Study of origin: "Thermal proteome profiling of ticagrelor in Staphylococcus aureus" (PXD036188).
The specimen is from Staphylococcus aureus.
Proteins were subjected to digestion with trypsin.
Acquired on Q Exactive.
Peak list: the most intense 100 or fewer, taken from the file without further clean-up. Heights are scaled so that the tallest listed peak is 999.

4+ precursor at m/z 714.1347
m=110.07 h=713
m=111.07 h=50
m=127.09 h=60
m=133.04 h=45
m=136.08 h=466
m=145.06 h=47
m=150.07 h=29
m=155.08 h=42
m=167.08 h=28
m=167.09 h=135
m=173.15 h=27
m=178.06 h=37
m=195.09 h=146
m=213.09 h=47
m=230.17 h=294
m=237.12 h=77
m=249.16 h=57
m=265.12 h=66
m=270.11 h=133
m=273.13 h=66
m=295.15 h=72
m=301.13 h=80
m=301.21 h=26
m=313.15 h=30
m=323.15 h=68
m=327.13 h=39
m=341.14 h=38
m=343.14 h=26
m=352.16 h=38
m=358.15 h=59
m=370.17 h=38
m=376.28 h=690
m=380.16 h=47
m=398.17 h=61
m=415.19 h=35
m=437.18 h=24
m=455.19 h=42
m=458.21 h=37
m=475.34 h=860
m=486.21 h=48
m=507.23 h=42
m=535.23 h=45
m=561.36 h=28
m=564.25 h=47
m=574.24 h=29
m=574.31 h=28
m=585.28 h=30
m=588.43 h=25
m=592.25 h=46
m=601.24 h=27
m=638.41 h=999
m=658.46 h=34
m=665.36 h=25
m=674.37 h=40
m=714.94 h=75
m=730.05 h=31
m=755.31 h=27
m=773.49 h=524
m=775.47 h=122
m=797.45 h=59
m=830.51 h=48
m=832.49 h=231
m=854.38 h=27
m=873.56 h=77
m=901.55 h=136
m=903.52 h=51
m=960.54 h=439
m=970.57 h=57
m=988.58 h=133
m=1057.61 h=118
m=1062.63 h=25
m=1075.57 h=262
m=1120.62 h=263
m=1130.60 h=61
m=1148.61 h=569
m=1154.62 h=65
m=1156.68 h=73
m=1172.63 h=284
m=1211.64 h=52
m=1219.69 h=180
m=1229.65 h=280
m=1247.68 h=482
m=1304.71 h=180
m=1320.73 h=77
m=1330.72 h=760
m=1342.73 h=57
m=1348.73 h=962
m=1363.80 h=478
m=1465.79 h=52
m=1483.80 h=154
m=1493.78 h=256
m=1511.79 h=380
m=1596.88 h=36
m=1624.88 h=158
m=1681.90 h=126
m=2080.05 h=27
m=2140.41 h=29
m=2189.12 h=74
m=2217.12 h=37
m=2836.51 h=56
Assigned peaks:
* 638.41 = y3
* 1348.73 = b9
* 475.34 = y2
* 1330.72 = b9-H2O
* 110.07 = imm(H)
* 376.28 = y1
* 1148.61 = b7
* 773.49 = b3
* 1247.68 = b8
* 136.08 = imm(Y)
* 960.54 = y7
* 1511.79 = b10
* 230.17 = tag ion
* 1172.63 = y9
* 1229.65 = y10
* 1120.62 = a7
* 1075.57 = y8
* 1493.78 = b10-H2O
* 832.49 = y5
* 1219.69 = a8
* 1624.88 = b11
* 1483.80 = a10
* 195.09 = GH internal
* 901.55 = b5
* 167.09 = GH-CO internal
* 988.58 = b6
* 270.11 = GPN(deam) internal
* 1681.90 = b12
* 775.47 = y4
* 301.13 = HY internal
* 873.56 = a5
* 237.12 = TY-CO internal
* 1320.73 = a9
* 323.15 = GAGH internal
* 273.13 = HY-CO internal
* 265.12 = TY internal
* 1130.60 = b7-H2O
* 398.17 = PN(deam)GAG internal
* 127.09 = GP-CO internal
* 358.15 = GHY internal
* 970.57 = b6-H2O
* 1342.73 = y11
* 903.52 = y6
* 111.07 = imm(H) isotope
* 830.51 = b4
* 213.09 = PN(deam) internal
* 535.23 = PN(deam)GAGH internal
* 133.04 = imm(C(cam))
* 155.08 = GP internal
* 327.13 = GPN(deam)G internal
* 341.14 = PN(deam)GA internal
* 1596.88 = a11
* 658.46 = b2
* 301.21 = b1
Best candidate: (tmt)-AK(tmt)DGASC(cam)VTYIGPN(deam)GAGHYVK(tmt)
Confidence: 99%
Mods: a TMT 6/10/11-plex tag on the N-terminus, a TMT 6/10/11-plex tag on K2, carbamidomethylation on C7, deamidation on N14 and a TMT 6/10/11-plex tag on K21
Elemental formula: C118[13C]12H204N29[15N]3O37S
Calculated monoisotopic mass: 2852.5099 Da
Mass error: -0.1 ppm
Cleavages seen: 20 of 20
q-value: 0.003
Source protein: 6-phosphogluconate dehydrogenase, decarboxylating (gnd, Q931R3)
Location: 162-182
Organism: Staphylococcus aureus
Neutral mass: 2852.510 Da